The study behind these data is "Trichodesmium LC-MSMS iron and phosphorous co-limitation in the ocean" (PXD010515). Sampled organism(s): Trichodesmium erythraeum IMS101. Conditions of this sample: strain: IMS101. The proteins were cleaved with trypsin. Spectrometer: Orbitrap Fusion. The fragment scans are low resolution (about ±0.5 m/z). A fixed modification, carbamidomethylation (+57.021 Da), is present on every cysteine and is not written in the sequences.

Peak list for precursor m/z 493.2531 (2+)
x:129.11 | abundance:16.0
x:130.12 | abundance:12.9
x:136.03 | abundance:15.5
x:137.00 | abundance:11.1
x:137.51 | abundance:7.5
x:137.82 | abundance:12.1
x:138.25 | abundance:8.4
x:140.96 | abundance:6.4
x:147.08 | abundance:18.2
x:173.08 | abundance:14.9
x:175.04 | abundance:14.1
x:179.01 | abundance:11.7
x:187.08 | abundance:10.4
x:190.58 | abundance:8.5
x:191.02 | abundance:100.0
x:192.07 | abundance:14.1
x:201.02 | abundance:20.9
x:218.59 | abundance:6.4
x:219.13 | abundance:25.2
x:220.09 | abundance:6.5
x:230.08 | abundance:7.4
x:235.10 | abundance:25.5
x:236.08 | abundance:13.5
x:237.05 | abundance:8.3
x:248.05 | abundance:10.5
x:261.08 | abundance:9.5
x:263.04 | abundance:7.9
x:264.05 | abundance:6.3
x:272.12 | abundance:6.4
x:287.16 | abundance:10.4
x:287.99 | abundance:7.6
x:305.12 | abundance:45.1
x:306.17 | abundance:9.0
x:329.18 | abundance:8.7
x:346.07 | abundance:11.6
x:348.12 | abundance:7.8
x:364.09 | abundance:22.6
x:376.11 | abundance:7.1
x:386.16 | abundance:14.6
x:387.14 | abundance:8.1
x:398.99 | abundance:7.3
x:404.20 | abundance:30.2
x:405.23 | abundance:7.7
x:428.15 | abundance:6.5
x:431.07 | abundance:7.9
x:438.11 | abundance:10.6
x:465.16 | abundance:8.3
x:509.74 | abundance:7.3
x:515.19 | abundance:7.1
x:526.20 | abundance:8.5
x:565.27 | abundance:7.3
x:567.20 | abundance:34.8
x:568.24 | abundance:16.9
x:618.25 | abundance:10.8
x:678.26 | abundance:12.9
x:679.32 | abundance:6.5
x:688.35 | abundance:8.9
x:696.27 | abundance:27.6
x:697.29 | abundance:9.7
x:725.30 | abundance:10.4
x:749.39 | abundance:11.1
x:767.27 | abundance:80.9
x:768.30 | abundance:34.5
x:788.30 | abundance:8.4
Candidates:
1. AFAEYVGTK (almost certain)
Formula: C46H68N10O14
Error: +0.0 ppm
Bonds covered: 7 of 8
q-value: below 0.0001
Protein match: DegT/DnrJ/EryC1/StrS aminotransferase (Tery_4955, Q10V55)
Species: Trichodesmium erythraeum
Precursor neutral mass: 984.492 Da
Residues whose order the peaks leave open: A1-F2
What each peak is:
- y1-H2O, 129.11
- immonium Y, 136.03
- y1, 147.08
- a2, 191.02
- b2-H2O, 201.02
- b2, 219.13
- y2-H2O, 230.08
- y2, 248.05
- b3-H2O, 272.12
- y3-H2O, 287.16
- y3, 305.12
- y4-H2O, 386.16
- y4, 404.20
- y4+i, 405.23
- y5, 567.20
- y5+i, 568.24
- y6-H2O, 678.26
- y6, 696.27
- y6+i, 697.29
- y7, 767.27
- y7+i, 768.30